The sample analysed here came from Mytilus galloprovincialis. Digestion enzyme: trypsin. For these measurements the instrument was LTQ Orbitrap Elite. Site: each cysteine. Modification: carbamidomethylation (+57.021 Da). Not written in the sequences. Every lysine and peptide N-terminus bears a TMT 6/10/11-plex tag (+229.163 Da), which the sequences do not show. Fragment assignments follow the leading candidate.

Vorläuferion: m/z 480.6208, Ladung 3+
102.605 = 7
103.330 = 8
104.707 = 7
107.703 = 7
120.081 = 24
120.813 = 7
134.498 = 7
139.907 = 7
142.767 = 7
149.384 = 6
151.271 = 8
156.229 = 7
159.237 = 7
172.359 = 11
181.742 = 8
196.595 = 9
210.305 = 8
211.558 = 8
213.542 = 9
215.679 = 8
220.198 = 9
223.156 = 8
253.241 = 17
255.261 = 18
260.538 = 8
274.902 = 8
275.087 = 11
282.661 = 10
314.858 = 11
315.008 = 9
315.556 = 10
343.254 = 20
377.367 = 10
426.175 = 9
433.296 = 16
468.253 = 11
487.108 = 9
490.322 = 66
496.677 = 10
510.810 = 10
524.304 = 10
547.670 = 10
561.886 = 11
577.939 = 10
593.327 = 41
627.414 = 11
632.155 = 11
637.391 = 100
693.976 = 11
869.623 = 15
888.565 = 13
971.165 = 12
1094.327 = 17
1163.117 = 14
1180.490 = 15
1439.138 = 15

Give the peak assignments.
y2 at 433.296, y3 at 593.327, b1 at 343.254, b2 at 490.322, b3 at 637.391, immonium F at 120.081

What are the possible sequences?
IFFPLCGK, probability 95%

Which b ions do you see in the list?
b1, b2 and b3.